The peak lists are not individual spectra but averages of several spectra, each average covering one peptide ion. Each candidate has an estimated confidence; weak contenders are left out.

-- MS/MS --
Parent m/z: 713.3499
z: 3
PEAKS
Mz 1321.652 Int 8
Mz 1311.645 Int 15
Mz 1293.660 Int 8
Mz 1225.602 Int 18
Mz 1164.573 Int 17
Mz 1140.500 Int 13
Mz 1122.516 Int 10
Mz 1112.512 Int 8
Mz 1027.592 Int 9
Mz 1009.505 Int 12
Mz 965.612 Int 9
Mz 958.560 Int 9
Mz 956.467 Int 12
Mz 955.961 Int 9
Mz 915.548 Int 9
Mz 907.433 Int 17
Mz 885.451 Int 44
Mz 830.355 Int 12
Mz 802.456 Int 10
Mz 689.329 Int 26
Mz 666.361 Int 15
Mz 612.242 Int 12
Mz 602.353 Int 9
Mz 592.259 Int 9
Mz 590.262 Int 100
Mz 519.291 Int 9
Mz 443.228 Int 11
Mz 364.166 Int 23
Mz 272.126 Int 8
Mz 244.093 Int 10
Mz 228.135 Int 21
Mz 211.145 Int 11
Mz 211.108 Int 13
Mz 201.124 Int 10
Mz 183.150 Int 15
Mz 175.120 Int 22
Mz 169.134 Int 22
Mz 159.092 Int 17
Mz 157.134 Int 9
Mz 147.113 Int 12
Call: VQGDVAAWFGSLPVVPEGC(+57.02)K plus a sodium ion in place of a proton (+21.982 Da), site not determined 0.90
Protein match: Bifunctional polyhydroxybutyrate synthase / ABC transporter periplasmic binding protein (ydcS, P76108); Residues: 311-330
Fragment matches: 147.113 [y1]; 364.166 [y3]; 590.262 [y5]; 689.329 [y6]; 885.451 [y8]; 443.228 [y8(2+)]; 955.961 [y18(2+)]; 228.135 [b2]; 1140.500 [b11]; 211.108 [b2-NH3]; 1122.516 [b11-H2O]; 1112.512 [a11]; 183.150 [LP-CO internal]; 201.124 [SL internal]; 211.145 [LP internal]; 159.092 [Imm-W]; 956.467 [y18(2+) isotope]

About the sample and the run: Sample origin: Escherichia coli. Tandem mass spectra were obtained by HCD.